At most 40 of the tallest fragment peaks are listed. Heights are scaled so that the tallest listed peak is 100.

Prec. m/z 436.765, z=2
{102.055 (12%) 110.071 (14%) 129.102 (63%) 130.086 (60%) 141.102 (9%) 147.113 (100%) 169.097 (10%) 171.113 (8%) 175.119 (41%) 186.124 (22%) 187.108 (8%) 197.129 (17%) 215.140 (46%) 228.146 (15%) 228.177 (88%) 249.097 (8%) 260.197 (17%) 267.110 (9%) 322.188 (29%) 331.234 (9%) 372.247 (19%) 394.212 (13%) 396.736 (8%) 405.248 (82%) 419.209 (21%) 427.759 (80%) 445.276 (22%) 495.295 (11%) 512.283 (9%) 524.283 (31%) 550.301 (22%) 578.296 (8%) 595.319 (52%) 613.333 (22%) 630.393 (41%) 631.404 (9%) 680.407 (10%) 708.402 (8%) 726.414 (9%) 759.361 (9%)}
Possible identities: {"EIK(cam)NALK": "90%"}
PTMs: carbamidomethylation on K3 | Elemental formula: C38H69N11O12 | Monoisotopic mass: 871.5127 Da | Intensity explained: 55% | Backbone bonds with an ion: 6 of 6 | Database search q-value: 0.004 | Observed mass: 871.515 Da
Fragment matches:
147.113	y1
260.197	y2
331.234	y3
445.276	y4
630.393	y5
372.247	y6^2+
613.333	b5
726.414	b6
129.102	y1-H2O
130.086	y1-NH3
524.283	b4-H2O
595.319	b5-H2O
708.402	b6-H2O
102.055	a1
215.140	a2
427.759	precursor-H2O^2+

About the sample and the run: Species sampled: Equus caballus. Paired proteomic comparison of seminal plasma and spermatozoa fractions obtained from the same ejaculates of adult stallions. The aim is to compare abundance-based functional specialization between the two semen compartments. Experimental condition: material: seminal plasma. Protease used: trypsin. Fragment spectra were generated by HCD and measured on Q Exactive HF.